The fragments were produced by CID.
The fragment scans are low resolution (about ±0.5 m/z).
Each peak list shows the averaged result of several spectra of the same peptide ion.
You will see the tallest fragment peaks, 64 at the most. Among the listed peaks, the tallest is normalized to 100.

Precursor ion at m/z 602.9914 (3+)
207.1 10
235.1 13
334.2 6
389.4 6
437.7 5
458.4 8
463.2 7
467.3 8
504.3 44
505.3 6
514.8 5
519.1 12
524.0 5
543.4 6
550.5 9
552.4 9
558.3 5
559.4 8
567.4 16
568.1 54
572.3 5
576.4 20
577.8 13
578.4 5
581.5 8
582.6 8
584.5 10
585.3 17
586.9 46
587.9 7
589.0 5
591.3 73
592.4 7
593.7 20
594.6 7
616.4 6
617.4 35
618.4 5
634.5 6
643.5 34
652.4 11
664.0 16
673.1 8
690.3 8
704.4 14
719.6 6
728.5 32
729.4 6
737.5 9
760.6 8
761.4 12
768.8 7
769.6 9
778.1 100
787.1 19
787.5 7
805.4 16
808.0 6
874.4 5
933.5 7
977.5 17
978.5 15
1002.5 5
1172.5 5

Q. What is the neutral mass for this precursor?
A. 1805.952 Da [(m/z − 1.00728) × 3].

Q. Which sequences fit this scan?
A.
1. SFVELNALQTSIDTIR (confident, 99%)

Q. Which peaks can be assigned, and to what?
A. 389.4 y(3), 504.3 y(4), 617.4 y(5), 704.4 y(6), 805.4 y(7), 933.5 y(8), 467.3 y(8)++, 524.0 y(9)++, 559.4 y(10)++, 616.4 y(11)++, 673.1 y(12)++, 737.5 y(13)++, 787.1 y(14)++, 235.1 b(2), 334.2 b(3), 463.2 b(4), 576.4 b(5), 690.3 b(6), 761.4 b(7), 874.4 b(8), 437.7 b(8)++, 1002.5 b(9), 552.4 b(10)++, 652.4 b(12)++, 760.6 b(14)++, 458.4 y(8)-H2O++, 514.8 y(9)-H2O++, 550.5 y(10)-H2O++, 664.0 y(12)-H2O++, 728.5 y(13)-H2O++, 778.1 y(14)-H2O++, 558.3 b(5)-H2O, 543.4 b(10)-H2O++, 586.9 b(11)-H2O++, 643.5 b(12)-H2O++, 808.0 b(15)-H2O++, 207.1 a(2), 505.3 y(4) isotope, 618.4 y(5) isotope

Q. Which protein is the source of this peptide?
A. Uncharacterized protein C458.02c (SPAC458.02c, Q9P3W6), residues 146 to 161.

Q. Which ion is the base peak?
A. At m/z 778.1: y(14)-H2O++, corresponding to the last 14 residues (VELNALQTSIDTIR), charge 2+ after loss of water.

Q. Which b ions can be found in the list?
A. b2, b3, b4, b5, b6, b7, b8, b9, b10, b12 and b14.